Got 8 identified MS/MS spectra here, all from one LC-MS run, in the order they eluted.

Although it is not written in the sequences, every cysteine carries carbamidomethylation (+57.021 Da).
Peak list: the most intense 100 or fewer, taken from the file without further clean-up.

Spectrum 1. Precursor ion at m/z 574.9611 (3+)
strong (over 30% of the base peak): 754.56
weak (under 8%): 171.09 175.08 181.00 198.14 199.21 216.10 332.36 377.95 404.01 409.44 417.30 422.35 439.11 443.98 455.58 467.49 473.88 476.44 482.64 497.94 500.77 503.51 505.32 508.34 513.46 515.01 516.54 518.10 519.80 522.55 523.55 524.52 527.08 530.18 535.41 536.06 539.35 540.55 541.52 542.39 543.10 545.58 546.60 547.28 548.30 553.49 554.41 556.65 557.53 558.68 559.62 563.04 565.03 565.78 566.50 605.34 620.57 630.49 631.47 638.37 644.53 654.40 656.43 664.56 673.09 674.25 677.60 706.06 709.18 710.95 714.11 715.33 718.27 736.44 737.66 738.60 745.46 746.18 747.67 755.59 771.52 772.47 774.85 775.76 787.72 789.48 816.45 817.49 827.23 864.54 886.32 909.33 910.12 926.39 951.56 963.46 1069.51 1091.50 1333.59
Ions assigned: 754.56 (y13++), 503.51 (y13+++), 216.10 (b2), 540.55 (b10++)
Proposed peptides:
- SKPGNGICHQVQIER - very likely, 90%
Mass error: -1.0 ppm
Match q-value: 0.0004

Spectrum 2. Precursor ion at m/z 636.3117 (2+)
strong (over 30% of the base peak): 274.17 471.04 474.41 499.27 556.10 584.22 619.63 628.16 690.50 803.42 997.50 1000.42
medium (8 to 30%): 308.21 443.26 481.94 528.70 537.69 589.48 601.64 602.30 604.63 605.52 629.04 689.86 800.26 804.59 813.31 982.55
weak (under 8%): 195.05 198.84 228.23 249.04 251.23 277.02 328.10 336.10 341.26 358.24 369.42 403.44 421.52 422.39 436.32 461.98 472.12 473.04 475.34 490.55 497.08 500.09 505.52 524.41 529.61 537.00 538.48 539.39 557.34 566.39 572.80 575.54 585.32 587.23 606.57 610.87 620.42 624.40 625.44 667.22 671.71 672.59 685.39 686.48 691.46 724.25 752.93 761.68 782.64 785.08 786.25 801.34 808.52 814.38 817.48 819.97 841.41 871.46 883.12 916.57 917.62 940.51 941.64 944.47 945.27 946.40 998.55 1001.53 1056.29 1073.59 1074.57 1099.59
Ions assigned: 474.41 (y4), 589.48 (y5), 690.50 (y6), 803.42 (y7), 940.51 (y8), 471.04 (y8++), 556.10 (y10++), 274.17 (b2 or y2), 499.27 (y9++ or b9++), 997.50 (y9 or b9), 475.34 (y4 iso1), 691.46 (y6 iso1), 804.59 (y7 iso1), 941.64 (y8 iso1)
Proposed peptides:
- CLGHITDAEVR at M+1 - very likely, 90%
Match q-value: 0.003
Protein's organism: Acetobacterium wieringae

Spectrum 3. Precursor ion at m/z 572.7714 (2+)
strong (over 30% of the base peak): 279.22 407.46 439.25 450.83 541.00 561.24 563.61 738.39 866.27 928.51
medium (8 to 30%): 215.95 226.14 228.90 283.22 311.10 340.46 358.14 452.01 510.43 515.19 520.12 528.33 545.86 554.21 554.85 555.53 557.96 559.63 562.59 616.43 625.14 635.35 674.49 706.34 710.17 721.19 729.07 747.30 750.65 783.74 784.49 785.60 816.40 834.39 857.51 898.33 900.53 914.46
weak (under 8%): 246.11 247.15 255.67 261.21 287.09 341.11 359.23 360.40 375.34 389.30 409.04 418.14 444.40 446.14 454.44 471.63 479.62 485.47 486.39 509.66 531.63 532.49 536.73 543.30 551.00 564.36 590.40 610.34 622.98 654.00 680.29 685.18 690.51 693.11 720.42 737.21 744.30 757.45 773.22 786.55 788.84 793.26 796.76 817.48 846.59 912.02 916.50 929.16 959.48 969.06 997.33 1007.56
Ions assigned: 279.22 (y2), 407.46 (y3), 520.12 (y4), 635.35 (y5), 706.34 (y6), 834.39 (y7), 311.10 (b2), 439.25 (b3), 625.14 (b5), 738.39 (b6), 866.27 (b7), 816.40 (y7-H2O), 720.42 (b6-H2O), 721.19 (b6-NH3), 283.22 (a2), 563.61 (parent-H2O++)
Proposed peptides:
- M(ox)YQADIKPY - near certain, 99%
Mass error: +1.0 ppm
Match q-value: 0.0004
Protein's organism: Anaerotignum neopropionicum

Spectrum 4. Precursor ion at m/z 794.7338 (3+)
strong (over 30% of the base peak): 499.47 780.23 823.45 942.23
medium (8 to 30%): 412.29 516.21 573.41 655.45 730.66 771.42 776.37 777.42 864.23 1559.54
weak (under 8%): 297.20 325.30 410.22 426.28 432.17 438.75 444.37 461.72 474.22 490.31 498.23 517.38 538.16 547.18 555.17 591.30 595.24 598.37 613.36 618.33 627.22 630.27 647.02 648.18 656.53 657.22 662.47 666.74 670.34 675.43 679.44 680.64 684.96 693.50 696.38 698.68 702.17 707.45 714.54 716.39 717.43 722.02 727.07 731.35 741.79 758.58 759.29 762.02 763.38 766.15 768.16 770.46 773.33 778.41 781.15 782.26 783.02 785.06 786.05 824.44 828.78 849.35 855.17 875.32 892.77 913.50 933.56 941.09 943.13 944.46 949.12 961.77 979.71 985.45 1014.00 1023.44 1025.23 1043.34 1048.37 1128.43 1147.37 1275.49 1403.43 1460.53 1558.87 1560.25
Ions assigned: 499.47 (y5), 598.37 (y6), 655.45 (y7), 823.45 (y9), 412.29 (y9++), 670.34 (y14++), 763.38 (y16++), 1043.34 (b12), 1460.53 (b16), 730.66 (b16++), 1559.54 (b17), 780.23 (b17++), 864.23 (b19++), 942.23 (b21++), 771.42 (b17-H2O++), 656.53 (y7 iso1), 824.44 (y9 iso1)
Proposed peptides:
- GAGVQGSQN(deam)GSVSCIGVPAGVPGGIR - very likely, 95%
Mass error: +1.6 ppm
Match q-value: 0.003
Protein's organism: Acetobacterium wieringae

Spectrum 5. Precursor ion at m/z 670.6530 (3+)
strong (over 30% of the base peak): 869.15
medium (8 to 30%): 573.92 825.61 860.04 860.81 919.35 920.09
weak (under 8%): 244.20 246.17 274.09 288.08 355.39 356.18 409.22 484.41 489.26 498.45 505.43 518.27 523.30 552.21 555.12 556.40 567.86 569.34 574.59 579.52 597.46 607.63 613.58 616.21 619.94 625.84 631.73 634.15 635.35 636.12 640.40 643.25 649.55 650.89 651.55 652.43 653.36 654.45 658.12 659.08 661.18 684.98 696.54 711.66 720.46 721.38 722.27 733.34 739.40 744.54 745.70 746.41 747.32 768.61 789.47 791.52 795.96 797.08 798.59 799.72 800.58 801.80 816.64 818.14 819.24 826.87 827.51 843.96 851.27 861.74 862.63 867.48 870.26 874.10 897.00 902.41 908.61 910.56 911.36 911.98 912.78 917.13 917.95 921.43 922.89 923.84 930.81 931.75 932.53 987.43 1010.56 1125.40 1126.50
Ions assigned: 484.41 (y4), 597.46 (y5), 744.54 (y6), 797.08 (y14++), 825.61 (y15++), 869.15 (y16++), 274.09 (b2), 569.34 (b11++), 932.53 (b17++), 860.04 (y16-H2O++), 860.81 (y16-NH3++), 573.92 (y16-H2O+++), 246.17 (a2)
Proposed peptides:
- SWSGGADKSFNEFIEHAK - near certain, 99%
Mass error: +4.6 ppm
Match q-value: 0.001
Protein's organism: Acetobacterium wieringae

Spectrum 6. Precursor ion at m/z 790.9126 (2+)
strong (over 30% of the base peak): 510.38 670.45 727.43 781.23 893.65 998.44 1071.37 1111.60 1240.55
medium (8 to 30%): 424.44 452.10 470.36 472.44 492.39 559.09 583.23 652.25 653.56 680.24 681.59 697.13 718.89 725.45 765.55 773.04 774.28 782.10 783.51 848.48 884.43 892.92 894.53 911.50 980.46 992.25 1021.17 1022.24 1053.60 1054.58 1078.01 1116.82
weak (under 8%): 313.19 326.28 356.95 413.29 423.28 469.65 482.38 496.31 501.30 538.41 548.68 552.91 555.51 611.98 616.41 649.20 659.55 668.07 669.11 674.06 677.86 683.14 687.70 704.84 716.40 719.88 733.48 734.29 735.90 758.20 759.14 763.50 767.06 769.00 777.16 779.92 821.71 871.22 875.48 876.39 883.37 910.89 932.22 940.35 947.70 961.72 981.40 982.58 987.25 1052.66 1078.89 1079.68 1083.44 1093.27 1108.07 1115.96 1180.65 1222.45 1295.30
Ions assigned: 326.28 (y3), 413.29 (y4), 510.38 (y5), 670.45 (y6), 783.51 (y7), 884.43 (y8), 998.44 (y9), 1111.60 (y10), 1240.55 (y11), 470.36 (b5), 583.23 (b6), 911.50 (b9), 652.25 (y6-H2O), 980.46 (y9-H2O), 1053.60 (b10-H2O), 313.19 (a4), 725.45 (b14++ or y14-H2O++), 1054.58 (b10-H2O iso1)
Proposed peptides:
- LGGIEINTICPSHGL - near certain, 99%
Mass error: +4.9 ppm
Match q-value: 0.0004
Protein's organism: Acetobacterium wieringae

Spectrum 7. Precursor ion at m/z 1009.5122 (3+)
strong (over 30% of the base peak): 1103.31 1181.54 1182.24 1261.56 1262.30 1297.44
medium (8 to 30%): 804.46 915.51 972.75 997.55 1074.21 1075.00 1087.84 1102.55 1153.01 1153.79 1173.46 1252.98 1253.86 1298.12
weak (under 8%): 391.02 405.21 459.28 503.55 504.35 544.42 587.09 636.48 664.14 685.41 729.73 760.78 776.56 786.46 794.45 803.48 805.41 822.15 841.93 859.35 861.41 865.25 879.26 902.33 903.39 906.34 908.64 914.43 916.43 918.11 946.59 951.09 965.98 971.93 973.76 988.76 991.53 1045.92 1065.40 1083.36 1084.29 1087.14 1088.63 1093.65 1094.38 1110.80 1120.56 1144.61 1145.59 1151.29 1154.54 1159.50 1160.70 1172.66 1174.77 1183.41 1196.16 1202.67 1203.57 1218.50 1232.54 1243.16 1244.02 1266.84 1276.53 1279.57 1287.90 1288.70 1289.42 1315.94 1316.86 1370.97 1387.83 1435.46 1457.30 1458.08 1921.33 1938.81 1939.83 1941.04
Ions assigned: 803.48 (y7), 902.33 (y8), 1202.67 (y11), 915.51 (y18++), 971.93 (y19++), 1074.21 (y21++), 1102.55 (y22++), 1153.01 (y23++), 1181.54 (y24++), 1261.56 (y25++), 664.14 (b6), 822.15 (b8), 879.26 (b9), 1083.36 (b11), 1938.81 (b20), 1298.12 (b27++), 1103.31 (b23-H2O++), 1252.98 (y25-NH3++ or y25-H2O++), 1203.57 (y11 iso1), 1939.83 (b20 iso1)
Proposed peptides:
- IGDFACGTGGFLTSALAALDGQVGNSLEKR at M+1 - very likely, 95%
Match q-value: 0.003

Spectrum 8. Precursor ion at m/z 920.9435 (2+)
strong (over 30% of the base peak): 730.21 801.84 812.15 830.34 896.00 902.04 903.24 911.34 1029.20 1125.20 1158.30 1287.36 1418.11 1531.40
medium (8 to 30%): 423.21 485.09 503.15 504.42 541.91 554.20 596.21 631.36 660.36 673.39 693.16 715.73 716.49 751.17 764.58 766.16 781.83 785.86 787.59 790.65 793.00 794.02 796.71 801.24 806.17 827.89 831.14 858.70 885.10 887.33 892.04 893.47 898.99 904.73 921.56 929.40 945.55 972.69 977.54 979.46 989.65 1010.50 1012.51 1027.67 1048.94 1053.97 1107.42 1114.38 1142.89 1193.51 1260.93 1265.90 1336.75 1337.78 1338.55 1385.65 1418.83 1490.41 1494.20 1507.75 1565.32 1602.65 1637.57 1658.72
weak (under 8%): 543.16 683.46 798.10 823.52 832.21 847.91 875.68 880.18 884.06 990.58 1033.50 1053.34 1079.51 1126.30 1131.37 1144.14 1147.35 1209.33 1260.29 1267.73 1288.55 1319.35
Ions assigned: 423.21 (y4), 554.20 (y5), 812.15 (y7), 911.34 (y8), 1010.50 (y9), 1125.20 (y10), 1385.65 (y12), 1029.20 (b9), 1158.30 (b10), 1287.36 (b11), 1531.40 (b13), 1602.65 (b14), 1126.30 (y10 iso1)
Proposed peptides:
- LINDPYDVVEEMLAGY - near certain, 99%
Mass error: +6.7 ppm
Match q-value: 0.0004

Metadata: The study's record names Acetobacterium wieringae and Anaerotignum neopropionicum DSM 3847. The enzyme used for digestion was trypsin. For these measurements the instrument was LTQ Orbitrap and fragmentation was done by CID. Fragment masses are of low resolution, good to about 0.5 m/z.